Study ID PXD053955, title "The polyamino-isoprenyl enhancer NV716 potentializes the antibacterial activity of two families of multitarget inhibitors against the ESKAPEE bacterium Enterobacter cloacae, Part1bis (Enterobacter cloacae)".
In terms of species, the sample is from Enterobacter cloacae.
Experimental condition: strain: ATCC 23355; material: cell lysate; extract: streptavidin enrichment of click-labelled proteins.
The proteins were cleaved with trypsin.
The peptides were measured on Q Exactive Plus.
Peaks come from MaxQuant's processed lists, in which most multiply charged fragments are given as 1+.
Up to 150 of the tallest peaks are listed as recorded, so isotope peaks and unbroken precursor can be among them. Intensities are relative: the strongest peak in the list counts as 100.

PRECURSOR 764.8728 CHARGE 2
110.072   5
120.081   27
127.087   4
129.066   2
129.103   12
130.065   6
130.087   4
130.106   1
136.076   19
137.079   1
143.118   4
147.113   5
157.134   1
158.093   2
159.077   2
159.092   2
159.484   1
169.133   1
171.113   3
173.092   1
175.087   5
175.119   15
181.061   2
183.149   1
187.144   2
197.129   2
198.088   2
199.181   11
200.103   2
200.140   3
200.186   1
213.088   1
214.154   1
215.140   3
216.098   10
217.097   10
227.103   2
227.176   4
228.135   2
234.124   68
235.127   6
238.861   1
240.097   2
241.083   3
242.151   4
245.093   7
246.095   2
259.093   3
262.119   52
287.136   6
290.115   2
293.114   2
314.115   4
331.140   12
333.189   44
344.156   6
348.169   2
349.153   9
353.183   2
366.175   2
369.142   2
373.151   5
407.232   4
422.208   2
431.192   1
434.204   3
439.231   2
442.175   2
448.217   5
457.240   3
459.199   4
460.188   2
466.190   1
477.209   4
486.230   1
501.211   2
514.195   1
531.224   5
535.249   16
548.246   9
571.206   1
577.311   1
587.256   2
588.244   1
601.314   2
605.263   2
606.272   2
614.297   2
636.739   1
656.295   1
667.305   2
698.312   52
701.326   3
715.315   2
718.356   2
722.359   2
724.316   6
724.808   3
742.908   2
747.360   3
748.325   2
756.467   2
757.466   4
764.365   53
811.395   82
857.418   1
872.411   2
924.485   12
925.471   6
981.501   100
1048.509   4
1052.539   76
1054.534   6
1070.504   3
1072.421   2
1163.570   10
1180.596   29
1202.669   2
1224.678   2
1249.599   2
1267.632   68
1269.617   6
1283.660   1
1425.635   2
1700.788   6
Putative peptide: NFSQAGIIYSDGTR, 99%
Calculated monoisotopic mass: 1527.7318 Da; Precursor mass error: -0.5 ppm; Explained intensity: 75%; Cleavages seen: 11 of 13; Observed mass: 1527.731 Da; Residues the ladder does not order: N1-F2, G12-T13
Peak annotations: 120.081 (F immonium); 129.066 (int AG); 136.076 (Y immonium); 137.079 (Y immonium isotope); 143.118 (int GI-CO); 158.093 (y_1-NH3); 159.077 (int GT); 171.113 (int GI); 175.119 (y_1); 198.088 (int SQ-H2O); 199.181 (int II-CO); 200.103 (int QA); 200.186 (int II-CO isotope); 216.098 (int SQ); 227.176 (int II); 234.124 (a_2); 235.127 (a_2 isotope); 242.151 (int AGI); 245.093 (b_2-NH3); 246.095 (b_2-NH3 isotope); 262.119 (b_2); 287.136 (int SQA); 331.140 (b_3-H2O); 333.189 (y_3); 344.156 (int SQAG); 349.153 (b_3); 431.192 (y_4-NH3); 434.204 (int FSQA); 448.217 (y_4); 459.199 (b_4-H2O); 460.188 (b_4-NH3); 477.209 (b_4); 531.224 (b_5-NH3); 535.249 (y_5); 548.246 (b_5); 587.256 (b_6-H2O); 588.244 (b_6-NH3); 605.263 (b_6); 698.312 (y_6); 701.326 (b_7-NH3); 718.356 (b_7); 811.395 (y_7); 924.485 (y_8); 981.501 (y_9); 1052.539 (y_10); 1163.570 (y_11-NH3); 1180.596 (y_11); 1267.632 (y_12)